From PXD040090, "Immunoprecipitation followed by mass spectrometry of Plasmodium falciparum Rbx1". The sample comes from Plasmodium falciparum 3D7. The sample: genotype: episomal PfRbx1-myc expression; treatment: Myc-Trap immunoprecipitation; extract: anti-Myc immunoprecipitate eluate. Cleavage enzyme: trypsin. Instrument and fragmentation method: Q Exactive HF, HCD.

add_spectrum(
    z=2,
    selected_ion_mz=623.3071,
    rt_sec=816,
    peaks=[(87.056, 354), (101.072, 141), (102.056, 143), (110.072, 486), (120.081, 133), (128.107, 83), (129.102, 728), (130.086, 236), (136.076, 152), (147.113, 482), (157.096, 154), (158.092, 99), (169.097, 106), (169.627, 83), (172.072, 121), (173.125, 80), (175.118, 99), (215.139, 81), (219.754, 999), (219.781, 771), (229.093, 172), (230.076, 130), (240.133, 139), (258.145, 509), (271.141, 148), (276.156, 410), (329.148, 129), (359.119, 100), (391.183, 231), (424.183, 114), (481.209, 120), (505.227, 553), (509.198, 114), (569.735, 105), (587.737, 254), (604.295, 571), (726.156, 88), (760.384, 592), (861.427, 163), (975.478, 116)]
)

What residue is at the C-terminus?
Lysine (K)

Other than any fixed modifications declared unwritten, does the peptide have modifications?
Negative.

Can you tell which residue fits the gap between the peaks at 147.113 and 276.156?
The gap equals 129.043 and corresponds to glutamate (E), which has a residue mass of 129.043.

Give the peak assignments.
147.11: y_1
276.16: y_2
391.18: y_3
505.23: y_4
604.30: y_5
760.38: y_7
861.43: y_8
975.48: y_9
157.10: b_2
271.14: b_3
130.09: y_1-NH3
258.15: y_2-H2O
129.10: a_2
172.07: int(GN)
229.09: int(NN)
230.08: int(ND)
329.15: int(VND)
359.12: int(NDE)
87.06: imm(N)
102.06: imm(E)

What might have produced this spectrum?
1) VGNNTGVVNDEK (0.99)

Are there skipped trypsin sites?
None were missed.